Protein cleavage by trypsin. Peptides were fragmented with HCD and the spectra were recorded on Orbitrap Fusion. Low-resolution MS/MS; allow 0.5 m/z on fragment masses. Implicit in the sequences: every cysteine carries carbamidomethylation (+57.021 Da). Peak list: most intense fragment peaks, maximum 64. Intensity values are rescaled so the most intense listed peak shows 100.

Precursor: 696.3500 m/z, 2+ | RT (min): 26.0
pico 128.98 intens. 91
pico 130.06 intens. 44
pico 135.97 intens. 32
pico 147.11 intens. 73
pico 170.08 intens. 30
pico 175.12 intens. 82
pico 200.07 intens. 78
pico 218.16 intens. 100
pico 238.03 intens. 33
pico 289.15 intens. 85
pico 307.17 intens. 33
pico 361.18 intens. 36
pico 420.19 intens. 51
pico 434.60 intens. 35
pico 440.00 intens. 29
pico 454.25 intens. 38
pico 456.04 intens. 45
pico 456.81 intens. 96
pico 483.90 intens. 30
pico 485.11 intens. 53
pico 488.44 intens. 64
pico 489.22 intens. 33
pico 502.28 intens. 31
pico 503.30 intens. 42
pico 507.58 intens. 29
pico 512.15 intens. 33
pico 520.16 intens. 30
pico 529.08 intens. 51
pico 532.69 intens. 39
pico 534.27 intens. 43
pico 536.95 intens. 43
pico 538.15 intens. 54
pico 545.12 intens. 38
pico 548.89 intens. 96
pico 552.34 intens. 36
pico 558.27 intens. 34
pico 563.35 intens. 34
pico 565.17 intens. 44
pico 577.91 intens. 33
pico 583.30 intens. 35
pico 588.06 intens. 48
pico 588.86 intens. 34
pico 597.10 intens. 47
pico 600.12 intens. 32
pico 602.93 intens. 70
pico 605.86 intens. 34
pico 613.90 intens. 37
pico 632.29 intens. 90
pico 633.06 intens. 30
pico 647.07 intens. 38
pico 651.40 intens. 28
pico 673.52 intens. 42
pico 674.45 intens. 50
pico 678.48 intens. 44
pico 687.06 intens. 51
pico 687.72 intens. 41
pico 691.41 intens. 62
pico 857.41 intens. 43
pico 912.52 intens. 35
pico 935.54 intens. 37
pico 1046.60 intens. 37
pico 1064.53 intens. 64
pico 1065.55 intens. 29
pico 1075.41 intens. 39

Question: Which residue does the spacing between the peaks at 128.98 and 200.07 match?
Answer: A difference of 71.09 is observed; it matches alanine (A), residue mass 71.04.

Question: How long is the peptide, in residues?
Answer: It contains 13 residues.

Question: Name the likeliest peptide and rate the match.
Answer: GAAQEEDRFVAAK
ID confidence: 0.99
Other possibilities: none in contention

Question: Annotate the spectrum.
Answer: 218.16: y2 | 128.98: b2 | 632.29: y11²⁺ | 289.15: y3 | 200.07: b3 | 147.11: y1 | 1064.53: y9 | 691.41: y6 | 857.41: b8 | 687.72: precursor-H2O²⁺ | 935.54: y8 | 1065.55: y9 13C | 440.00: b5-NH3

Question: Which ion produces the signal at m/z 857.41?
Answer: At m/z 857.41: b8, corresponding to the first 8 residues (GAAQEEDR), charge 1+.

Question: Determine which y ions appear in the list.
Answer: y1, y2, y3, y6, y8, y9 and y11.

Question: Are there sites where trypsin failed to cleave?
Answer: 1 found, after R8.

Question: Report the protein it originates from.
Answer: serine O-acetyltransferase (SB4_08980, A0A147IVD6, Sphingomonas sanguinis), residues 74 to 86.